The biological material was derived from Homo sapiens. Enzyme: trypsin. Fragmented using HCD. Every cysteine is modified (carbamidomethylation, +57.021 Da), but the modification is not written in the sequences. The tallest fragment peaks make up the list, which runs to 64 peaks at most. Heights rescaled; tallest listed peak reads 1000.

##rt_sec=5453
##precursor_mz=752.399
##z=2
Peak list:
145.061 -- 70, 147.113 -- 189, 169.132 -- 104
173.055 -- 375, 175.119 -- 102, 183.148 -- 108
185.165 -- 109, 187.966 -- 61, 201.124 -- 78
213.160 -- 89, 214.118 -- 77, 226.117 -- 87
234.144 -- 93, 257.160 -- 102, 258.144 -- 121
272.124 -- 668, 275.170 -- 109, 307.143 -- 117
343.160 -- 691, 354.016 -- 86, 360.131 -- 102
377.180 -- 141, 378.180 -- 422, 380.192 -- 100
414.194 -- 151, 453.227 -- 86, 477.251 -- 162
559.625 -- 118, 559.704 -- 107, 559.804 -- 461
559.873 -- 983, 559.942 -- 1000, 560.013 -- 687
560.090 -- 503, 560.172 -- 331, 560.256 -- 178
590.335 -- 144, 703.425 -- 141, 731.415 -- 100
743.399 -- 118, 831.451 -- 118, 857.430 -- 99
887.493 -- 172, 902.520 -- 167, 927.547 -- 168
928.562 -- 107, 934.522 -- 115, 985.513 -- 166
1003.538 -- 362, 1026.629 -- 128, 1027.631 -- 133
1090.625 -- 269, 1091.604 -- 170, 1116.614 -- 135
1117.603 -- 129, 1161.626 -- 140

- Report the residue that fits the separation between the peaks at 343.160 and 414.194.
  The separation is 71.034, consistent with alanine (A) at residue mass 71.037.

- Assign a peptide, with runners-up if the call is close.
  * (carb)-Q(deam)VAASTAQLLVACK (prob. 0.99)

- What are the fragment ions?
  [(145.061, "a1"), (147.113, "y1"), (173.055, "b1"), (272.124, "b2"), (307.143, "y2"), (343.160, "b3"), (378.180, "y3"), (414.194, "b4"), (477.251, "y4"), (590.335, "y5"), (703.425, "y6"), (743.399, "parent-H2O^2+"), (902.520, "y8"), (1161.626, "y11")]